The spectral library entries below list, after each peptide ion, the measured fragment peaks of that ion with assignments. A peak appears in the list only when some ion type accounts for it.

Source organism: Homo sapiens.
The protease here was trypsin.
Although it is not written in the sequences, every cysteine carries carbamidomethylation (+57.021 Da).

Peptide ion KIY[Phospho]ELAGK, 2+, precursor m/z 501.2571
242.184 4 b2
275.175 7 y3
467.199 6 b3-H2O
468.155 5 internal IY[Phospho]E-H2O
468.187 9 b3-NH3
485.213 13 b3
486.162 39 internal IY[Phospho]E
492.255 8 precursor-H2O++
492.742 100 precursor-NH3++
517.298 21 y5
557.199 17 internal Y[Phospho]ELA
586.262 7 a4
597.231 8 b4-NH3
599.250 9 internal IY[Phospho]EL
614.260 25 b4
699.346 17 a5
709.330 5 b5-H2O
710.313 7 b5-NH3
727.342 53 b5
742.316 7 y6-H2O
760.333 71 y6
770.381 13 a6
780.365 4 b6-H2O
798.382 45 b6
827.408 11 a7
837.397 4 b7-H2O
838.374 4 b7-NH3
855.400 17 b7
856.384 28 y7-NH3
873.411 81 y7
Reliability: 0.99

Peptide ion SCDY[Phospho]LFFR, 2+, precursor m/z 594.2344
305.159 8 y2-NH3
322.184 6 y2
469.258 35 y3
541.717 13 y7-H2O++
582.346 12 y4
606.129 21 b4
719.209 9 b5
825.365 42 y5
940.398 100 y6
1083.400 9 y7-NH3
Reliability: 0.99

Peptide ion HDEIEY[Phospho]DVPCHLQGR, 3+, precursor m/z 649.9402
305.670 13 y5++
385.687 13 y6++
434.214 58 y7++
483.745 30 y8++
488.103 17 internal EY[Phospho]D
495.225 11 b4
610.339 31 y5
624.265 24 b5
644.265 23 precursor-NH3+++
727.304 14 y11++
770.370 10 y6
783.831 16 y12++
848.372 12 y13++
848.873 21 y13++ iso1
867.427 100 y7
887.348 10 b14++
905.869 30 y14++
982.320 63 b7
1063.393 13 b8-H2O
1081.387 15 b8
Reliability: 0.99